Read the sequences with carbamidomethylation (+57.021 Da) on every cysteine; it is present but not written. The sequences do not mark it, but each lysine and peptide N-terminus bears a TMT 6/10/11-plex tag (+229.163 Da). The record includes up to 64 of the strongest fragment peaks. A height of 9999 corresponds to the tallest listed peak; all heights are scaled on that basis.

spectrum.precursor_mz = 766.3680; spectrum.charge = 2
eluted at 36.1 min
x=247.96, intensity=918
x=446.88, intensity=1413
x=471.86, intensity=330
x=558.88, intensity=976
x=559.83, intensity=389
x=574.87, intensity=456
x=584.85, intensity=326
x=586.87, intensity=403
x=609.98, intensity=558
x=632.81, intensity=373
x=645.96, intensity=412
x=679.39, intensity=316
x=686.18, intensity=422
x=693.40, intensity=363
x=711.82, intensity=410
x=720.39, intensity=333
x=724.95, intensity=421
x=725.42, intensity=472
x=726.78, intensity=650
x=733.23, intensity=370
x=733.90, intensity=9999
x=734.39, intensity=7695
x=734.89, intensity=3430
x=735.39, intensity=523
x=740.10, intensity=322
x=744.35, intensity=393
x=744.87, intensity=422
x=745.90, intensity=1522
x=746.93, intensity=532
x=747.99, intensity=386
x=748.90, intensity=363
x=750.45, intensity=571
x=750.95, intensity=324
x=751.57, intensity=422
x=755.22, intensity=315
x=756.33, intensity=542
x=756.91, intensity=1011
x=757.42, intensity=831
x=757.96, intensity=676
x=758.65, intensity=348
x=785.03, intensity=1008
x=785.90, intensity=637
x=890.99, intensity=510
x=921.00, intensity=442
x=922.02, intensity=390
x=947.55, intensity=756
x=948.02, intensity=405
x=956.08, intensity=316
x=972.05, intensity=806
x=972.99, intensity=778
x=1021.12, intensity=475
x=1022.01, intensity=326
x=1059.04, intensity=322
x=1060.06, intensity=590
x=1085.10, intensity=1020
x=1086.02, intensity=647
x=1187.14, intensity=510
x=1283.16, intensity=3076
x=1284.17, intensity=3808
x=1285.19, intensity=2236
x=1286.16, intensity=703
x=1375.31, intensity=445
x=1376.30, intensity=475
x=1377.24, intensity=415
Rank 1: unidentified
Observed mass: 1530.721 Da

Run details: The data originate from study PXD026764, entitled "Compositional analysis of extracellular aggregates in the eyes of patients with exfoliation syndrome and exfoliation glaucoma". The origin of the sample is Homo sapiens. Experimental condition: material: lens capsule; fraction: 17% acetonitrile elution step. Digestion enzyme: trypsin. For these measurements the instrument was Orbitrap Fusion and fragmentation was done by CID. The fragment scans are low resolution (about ±0.5 m/z).